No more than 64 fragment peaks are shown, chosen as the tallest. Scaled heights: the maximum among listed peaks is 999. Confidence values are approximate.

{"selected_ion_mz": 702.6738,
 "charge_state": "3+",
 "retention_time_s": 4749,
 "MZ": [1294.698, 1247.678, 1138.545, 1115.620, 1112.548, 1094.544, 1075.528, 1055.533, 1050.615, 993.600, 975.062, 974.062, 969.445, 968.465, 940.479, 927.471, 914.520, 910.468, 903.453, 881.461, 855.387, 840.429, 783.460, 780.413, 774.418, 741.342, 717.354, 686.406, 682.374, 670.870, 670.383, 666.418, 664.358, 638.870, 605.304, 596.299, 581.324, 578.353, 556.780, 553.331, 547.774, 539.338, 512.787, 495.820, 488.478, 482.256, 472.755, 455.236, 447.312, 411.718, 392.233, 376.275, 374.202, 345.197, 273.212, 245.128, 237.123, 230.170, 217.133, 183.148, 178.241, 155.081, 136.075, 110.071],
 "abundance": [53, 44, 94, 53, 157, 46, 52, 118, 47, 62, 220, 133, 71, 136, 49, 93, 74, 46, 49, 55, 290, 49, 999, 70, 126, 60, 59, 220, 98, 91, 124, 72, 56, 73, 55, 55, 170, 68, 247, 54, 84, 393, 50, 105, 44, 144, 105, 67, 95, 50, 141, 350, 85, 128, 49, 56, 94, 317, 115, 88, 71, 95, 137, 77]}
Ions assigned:
y1: 376.275
y2: 447.312
y3: 578.353
y5: 780.413
y6: 881.461
y8: 1138.545
b4: 741.342
b5: 855.387
b6: 968.465
a6: 940.479
immonium Y: 136.075
tag ion: 230.170
Leading candidate: (+229.16)-C(+57.02)TSYNIPC(+57.02)TSDMAK(+229.16) (confidence 99%)
Modifications: a TMT 6/10/11-plex tag on the N-terminus, carbamidomethylation on C1, carbamidomethylation on C8 and a TMT 6/10/11-plex tag on K14
Molecular formula: C82[13C]8H146N20[15N]2O29S3
Calculated mass: 2104.9997 Da
Matched intensity: 23%
Observed mass: 2105.000 Da
Likely interfering peptide: (+229.16)-DHVTTGSQGPLPFYK(+229.16), 3+, precursor 702.39. Ions: b2 482.256, y2 539.338, b3 581.324, b4 682.374, y3 686.406, y4 783.460, b7 927.471, y6 993.600, y7 1050.615, b8 1055.533, b9 1112.548

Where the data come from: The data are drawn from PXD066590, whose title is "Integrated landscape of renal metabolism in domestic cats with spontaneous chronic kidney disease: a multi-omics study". Sample organism: Felis catus. Protease: trypsin. For these measurements the instrument was Orbitrap Fusion Lumos.